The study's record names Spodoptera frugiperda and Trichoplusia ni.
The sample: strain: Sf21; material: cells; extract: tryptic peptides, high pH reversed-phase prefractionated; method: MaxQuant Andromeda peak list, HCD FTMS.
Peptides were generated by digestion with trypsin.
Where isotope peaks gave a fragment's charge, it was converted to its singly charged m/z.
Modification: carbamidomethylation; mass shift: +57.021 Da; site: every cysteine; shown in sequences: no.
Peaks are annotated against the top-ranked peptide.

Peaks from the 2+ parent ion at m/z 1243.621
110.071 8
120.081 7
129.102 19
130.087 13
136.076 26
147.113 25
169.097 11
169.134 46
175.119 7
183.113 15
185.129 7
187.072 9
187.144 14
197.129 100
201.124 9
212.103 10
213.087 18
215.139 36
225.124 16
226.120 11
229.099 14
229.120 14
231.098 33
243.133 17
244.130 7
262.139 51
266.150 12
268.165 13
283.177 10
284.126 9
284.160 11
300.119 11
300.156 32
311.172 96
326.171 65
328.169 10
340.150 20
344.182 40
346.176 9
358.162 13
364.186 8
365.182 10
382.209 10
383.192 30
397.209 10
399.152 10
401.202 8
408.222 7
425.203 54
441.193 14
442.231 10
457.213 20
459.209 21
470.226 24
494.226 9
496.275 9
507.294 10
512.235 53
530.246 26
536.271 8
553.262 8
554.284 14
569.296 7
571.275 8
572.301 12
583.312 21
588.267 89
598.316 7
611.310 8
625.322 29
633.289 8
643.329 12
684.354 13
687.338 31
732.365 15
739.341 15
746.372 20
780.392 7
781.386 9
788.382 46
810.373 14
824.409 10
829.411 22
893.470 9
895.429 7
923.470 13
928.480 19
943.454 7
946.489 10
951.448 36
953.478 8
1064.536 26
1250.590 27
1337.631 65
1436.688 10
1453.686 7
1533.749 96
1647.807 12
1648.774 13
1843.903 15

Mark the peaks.
129.102 y1-H2O | 130.087 y1-NH3 | 136.076 immonium Y | 147.113 y1 | 169.097 int AP | 183.113 int TV-H2O | 187.072 int DA | 187.144 a2 | 197.129 b2-H2O | 201.124 int TV | 212.103 int NP | 213.087 int TE-H2O | 215.139 b2 | 225.124 int EL-H2O | 229.120 int LD | 231.098 int TE | 243.133 int EL | 244.130 y2-H2O | 262.139 y2 | 266.150 int PVS-H2O | 268.165 int APV | 284.126 int DAP | 284.160 int PVS | 300.156 int LDA | 311.172 int PVN | 326.171 b3-H2O | 340.150 int ELD-H2O | 344.182 b3 | 346.176 int YTV-H2O | 358.162 int ELD | 364.186 int YTV | 382.209 int APVN | 383.192 int DAPV | 397.209 int LDAP | 408.222 int PVNP | 425.203 y3 | 459.209 int TELD | 470.226 int PVSGE | 507.294 int PVNPV | 554.284 b5-H2O | 572.301 b5 | 583.312 int PVSGEL | 588.267 y4 | 625.322 b6-H2O | 643.329 b6 | 687.338 y5 | 788.382 y6 | 824.409 y14^2 | 951.448 y7 | 1064.536 y8 | 1250.590 y10 | 1337.631 y11 | 1436.688 y12 | 1533.749 y13 | 1647.807 y14 | 1843.903 y16

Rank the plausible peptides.
LTELDAPVNPVSGELYTVYYDK, high, 99%